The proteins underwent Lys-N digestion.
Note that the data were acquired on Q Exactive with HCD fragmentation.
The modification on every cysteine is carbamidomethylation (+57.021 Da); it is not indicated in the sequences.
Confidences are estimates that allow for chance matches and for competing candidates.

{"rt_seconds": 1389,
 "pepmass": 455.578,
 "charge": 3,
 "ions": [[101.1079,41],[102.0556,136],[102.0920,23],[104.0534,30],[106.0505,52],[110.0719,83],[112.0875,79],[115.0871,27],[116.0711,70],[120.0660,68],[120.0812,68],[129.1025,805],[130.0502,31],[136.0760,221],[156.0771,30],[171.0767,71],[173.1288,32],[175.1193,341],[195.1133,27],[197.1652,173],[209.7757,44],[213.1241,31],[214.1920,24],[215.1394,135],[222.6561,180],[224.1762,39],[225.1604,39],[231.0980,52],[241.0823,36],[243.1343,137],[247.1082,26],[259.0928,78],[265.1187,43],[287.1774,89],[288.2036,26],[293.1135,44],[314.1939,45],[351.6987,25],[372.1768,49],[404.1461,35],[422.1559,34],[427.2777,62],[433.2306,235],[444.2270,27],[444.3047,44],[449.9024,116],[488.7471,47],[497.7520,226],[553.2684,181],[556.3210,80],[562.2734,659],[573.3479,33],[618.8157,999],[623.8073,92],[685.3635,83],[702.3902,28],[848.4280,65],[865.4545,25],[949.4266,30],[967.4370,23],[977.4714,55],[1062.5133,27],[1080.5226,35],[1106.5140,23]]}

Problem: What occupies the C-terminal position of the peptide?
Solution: Arginine, i.e. R.

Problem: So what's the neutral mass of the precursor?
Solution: 1363.712 Da, from (m/z − 1.00728) × 3.

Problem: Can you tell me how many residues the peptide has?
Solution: 10 residues long.

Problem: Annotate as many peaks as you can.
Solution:
m/z 175.1193: y1 +R
m/z 444.3047: y3 +IR
m/z 222.6561: y3(2+)
m/z 573.3479: y4 +E
m/z 287.1774: y4(2+)
m/z 702.3902: y5 +E
m/z 351.6987: y5(2+)
m/z 865.4545: y6 +Y
m/z 433.2306: y6(2+)
m/z 497.7520: y7(2+) +E
m/z 562.2734: y8(2+) +E
m/z 618.8157: y9(2+) +L
m/z 314.1939: y2-NH3
m/z 427.2777: y3-NH3
m/z 556.3210: y4-NH3
m/z 685.3635: y5-NH3
m/z 848.4280: y6-NH3
m/z 977.4714: y7-NH3
m/z 488.7471: y7-H2O(2+)
m/z 1106.5140: y8-NH3
m/z 553.2684: y8-H2O(2+)
m/z 224.1762: b2-H2O
m/z 225.1604: b2-NH3
m/z 101.1079: a1
m/z 214.1920: a2
m/z 449.9024: prec-NH3(3+)
m/z 215.1394: LE-CO internal
m/z 231.0980: EE-CO internal
m/z 241.0823: EE-H2O internal
m/z 243.1343: LE internal
m/z 259.0928: EE internal
m/z 265.1187: EY-CO internal
m/z 293.1135: EY internal
m/z 372.1768: LEE internal
m/z 404.1461: EEY-H2O internal
m/z 422.1559: EEY internal
m/z 102.0556: imm E
m/z 112.0875: imm R-NH3
m/z 136.0760: imm Y

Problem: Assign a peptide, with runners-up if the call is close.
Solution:
- KLEEYEEIRR	confident

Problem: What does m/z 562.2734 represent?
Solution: m/z: 562.2734 | Ion: y8(2+) | Description: the last 8 residues (EEYEEIRR), charge 2+

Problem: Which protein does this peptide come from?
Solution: Uncharacterized protein (BOX15_Mlig010720g2, A0A267EM05), residues 325 to 334; the same sequence is also encoded elsewhere (other genes: 1).

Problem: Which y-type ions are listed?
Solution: y1, y3, y4, y5, y6, y7, y8 and y9.